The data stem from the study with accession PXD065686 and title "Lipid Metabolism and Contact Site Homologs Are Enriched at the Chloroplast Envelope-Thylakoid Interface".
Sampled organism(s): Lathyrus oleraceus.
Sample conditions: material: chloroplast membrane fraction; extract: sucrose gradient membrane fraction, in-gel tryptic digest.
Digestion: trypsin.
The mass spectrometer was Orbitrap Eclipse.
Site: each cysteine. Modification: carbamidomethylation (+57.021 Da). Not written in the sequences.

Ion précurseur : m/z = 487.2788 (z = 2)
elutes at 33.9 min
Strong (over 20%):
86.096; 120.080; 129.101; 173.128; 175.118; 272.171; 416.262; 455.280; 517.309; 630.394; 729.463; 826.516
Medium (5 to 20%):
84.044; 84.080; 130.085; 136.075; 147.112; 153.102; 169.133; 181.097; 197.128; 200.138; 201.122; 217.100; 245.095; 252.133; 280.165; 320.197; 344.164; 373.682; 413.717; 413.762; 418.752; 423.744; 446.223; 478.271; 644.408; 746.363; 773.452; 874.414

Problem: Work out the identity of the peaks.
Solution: 86.10 [Imm-L/I]; 169.13 [PV-CO internal]; 175.12 [y1]; 181.10 [b2-CH4SO]; 197.13 [PV internal]; 217.10 [a2]; 245.10 [b2]; 280.17 [b3-CH4SO]; 344.16 [b3]; 413.76 [y8++]; 416.26 [y4]; 455.28 [p-CH4SO++]; 478.27 [p-H2O++]; 517.31 [y5]; 630.39 [y6]; 729.46 [y7]; 826.52 [y8]

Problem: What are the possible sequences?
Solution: M(+15.99)PVLTAVAR
Reliability: 99%

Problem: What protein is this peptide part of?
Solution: Glycerol-3-phosphate dehydrogenase [NAD(+)] (KIW84_022009, A0A9D5B4R2, Pisum sativum), residues 423 to 431.

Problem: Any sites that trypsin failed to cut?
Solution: It has none.